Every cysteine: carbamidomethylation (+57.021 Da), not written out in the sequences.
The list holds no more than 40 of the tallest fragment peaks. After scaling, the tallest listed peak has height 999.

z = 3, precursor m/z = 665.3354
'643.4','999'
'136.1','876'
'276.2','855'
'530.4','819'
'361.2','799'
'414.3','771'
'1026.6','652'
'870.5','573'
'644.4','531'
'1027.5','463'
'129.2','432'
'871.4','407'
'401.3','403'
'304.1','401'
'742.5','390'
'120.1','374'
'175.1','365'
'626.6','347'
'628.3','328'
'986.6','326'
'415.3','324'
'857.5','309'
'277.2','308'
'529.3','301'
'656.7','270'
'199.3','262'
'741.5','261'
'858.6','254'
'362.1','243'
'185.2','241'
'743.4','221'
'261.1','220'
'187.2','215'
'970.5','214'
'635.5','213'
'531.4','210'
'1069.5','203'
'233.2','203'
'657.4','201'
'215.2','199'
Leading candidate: VNKGDM[+15.9949]LSM[+15.9949]EDVLEILR (confidence 90%)
Molecular formula: C83H144N22O30S2
Precursor error: -0.8 ppm
Observed mass: 1992.984 Da
Peak assignments:
mz,ion
175.1,y1+
401.3,y3+
530.4,y4+
643.4,y5+
742.5,y6+
857.5,y7+
986.6,y8+
531.4,y4+ 13C
644.4,y5+ 13C
743.4,y6+ 13C

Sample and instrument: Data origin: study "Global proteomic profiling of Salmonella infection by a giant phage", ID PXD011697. The sample is from Salmonella phage SPN3US. The sample: material: cells; medium: M9CA medium with glucose. Enzymatic digestion was performed using trypsin. Tandem mass spectra were obtained on Orbitrap Fusion Lumos. Fragment m/z values are accurate only to about 0.5.